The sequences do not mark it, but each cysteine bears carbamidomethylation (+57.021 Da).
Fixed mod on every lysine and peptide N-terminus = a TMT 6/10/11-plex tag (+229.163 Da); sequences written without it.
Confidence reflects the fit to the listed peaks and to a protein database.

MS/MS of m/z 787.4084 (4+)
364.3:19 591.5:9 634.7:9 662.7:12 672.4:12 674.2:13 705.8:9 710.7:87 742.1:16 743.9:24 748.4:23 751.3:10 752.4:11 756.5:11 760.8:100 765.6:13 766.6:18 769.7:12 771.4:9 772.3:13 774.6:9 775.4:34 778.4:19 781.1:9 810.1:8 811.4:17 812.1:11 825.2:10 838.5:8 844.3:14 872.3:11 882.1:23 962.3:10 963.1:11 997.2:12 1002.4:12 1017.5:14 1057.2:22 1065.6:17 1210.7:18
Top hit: ERPDLQLQDRYEEIDLETGILESR
Match confidence: 0.98
Monoisotopic mass: 3145.6094 Da
Mass error: -1.6 ppm
Share of listed intensity explained: 35%
Protein's organism: Mus musculus
Precursor neutral mass: 3145.604 Da
Order not fixed by the main ion series: E1-D4, L5-D9, R10-Y11, E12-I14, L16-E17, I20-R24
Assignments: 710.7 is b15(3+); 775.4 is y7; 364.3 is b4(2+); 1210.7 is y20(2+); 1065.6 is b15(2+); 844.3 is b19(3+); 1017.5 is y9; 674.2 is y6; 672.4 is b14(3+); 662.7 is b9(2+); 752.4 is y13(2+)

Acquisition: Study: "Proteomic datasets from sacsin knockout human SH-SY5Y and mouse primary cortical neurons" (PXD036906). The sample was obtained from Mus musculus. The peptides come from proteins digested with trypsin. The technique used to fragment the peptides was CID. Fragment masses are of low resolution, good to about 0.5 m/z.